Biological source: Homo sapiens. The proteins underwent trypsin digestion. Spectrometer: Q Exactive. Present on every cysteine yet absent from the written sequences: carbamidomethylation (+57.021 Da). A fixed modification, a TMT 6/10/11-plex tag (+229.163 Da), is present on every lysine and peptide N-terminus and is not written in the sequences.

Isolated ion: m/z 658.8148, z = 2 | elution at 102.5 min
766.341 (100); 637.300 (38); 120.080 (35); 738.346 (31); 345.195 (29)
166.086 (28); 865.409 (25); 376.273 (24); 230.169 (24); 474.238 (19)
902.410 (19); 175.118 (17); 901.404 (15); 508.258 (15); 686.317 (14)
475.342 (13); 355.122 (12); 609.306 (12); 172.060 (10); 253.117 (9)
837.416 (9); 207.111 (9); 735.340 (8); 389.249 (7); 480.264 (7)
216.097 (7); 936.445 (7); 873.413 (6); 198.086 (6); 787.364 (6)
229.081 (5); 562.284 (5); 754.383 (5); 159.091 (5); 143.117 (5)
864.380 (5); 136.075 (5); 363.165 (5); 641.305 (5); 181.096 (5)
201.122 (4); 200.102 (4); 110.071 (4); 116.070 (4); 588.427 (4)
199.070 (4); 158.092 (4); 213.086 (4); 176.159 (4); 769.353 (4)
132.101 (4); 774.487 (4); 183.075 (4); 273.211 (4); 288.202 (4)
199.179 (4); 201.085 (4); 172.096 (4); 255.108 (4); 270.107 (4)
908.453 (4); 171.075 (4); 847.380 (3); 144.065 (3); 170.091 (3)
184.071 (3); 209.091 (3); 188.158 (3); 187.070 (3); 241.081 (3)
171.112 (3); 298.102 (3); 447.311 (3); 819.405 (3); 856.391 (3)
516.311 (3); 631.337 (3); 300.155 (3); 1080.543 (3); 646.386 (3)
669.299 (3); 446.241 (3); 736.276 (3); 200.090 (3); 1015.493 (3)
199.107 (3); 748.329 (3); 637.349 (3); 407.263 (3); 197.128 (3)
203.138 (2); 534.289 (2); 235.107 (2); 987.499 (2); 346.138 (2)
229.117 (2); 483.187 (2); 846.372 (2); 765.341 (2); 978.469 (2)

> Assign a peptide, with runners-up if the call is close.
DYEEVAQSF - very strong, 99%

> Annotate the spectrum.
* 166.086 = y1+
* 253.117 = y2+
* 345.195 = b1+
* 508.258 = b2+
* 637.300 = b3+
* 766.341 = b4+
* 865.409 = b5+
* 936.445 = b6+
* 235.107 = y2-H2O+
* 363.165 = y3-H2O+
* 748.329 = b4-H2O+
* 480.264 = a2+
* 609.306 = a3+
* 738.346 = a4+
* 837.416 = a5+
* 908.453 = a6+
* 300.155 = int(EVA)
* 120.080 = immonium F
* 136.075 = immonium Y
* 230.169 = tag ion

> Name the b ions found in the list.
b1, b2, b3, b4, b5 and b6.

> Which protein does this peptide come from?
Tubulin alpha chain-like 3 (TUBAL3, A6NHL2), residues 438 to 446.

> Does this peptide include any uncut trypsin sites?
No missed sites.